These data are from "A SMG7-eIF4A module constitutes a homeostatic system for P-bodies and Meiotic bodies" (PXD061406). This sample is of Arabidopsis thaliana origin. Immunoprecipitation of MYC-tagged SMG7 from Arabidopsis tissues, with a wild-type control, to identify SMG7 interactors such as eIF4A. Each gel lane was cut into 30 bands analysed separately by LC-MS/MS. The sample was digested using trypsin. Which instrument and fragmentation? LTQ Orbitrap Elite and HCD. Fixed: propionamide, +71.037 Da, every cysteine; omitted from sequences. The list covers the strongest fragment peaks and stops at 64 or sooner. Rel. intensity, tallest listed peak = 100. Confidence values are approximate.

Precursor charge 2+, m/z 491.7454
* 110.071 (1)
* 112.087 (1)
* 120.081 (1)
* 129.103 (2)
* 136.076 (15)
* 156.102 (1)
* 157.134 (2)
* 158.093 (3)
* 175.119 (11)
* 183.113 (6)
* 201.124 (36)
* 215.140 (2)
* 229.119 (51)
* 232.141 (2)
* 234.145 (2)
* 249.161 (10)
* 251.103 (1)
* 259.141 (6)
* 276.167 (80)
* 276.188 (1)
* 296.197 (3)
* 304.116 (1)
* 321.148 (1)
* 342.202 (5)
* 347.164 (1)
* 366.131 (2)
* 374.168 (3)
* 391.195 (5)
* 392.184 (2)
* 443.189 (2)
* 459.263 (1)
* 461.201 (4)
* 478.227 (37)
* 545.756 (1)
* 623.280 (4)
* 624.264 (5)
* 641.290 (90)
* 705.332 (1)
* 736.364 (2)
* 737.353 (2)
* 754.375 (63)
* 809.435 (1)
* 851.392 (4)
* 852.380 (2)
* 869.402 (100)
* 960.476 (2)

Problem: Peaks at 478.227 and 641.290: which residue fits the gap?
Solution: The match is tyrosine (Y): gap 163.063, residue mass 163.063.

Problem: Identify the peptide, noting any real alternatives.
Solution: IDIYSDTR (confidence 99%)

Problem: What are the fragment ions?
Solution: Imm-R-NH3 (112.087), Imm-Y (136.076), y1-NH3 (158.093), y1 (175.119), a2 (201.124), b2 (229.119), int. YS (251.103), y2-NH3 (259.141), y2 (276.167), int. SDT (304.116), y5(2+) (321.148), b3 (342.202), int. YSD (366.131), y3-NH3 (374.168), y3 (391.195), int. DIY (392.184), y4-NH3 (461.201), y4 (478.227), y5-H2O (623.280), y5-NH3 (624.264), y5 (641.290), y6-H2O (736.364), y6-NH3 (737.353), y6 (754.375), y7-H2O (851.392), y7-NH3 (852.380), y7 (869.402)

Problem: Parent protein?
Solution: Zinc finger CCCH domain-containing protein 21 (At2g20280, Q9SK74), residues 123 to 130; number of other genes with the same peptide: 2.

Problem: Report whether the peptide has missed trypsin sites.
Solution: The peptide contains none.

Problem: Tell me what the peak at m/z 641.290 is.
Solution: The peak at m/z 641.290 is assigned to y5, which represents the last 5 residues (YSDTR), charge 1+.

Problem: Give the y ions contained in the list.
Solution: y1, y2, y3, y4, y5, y6 and y7.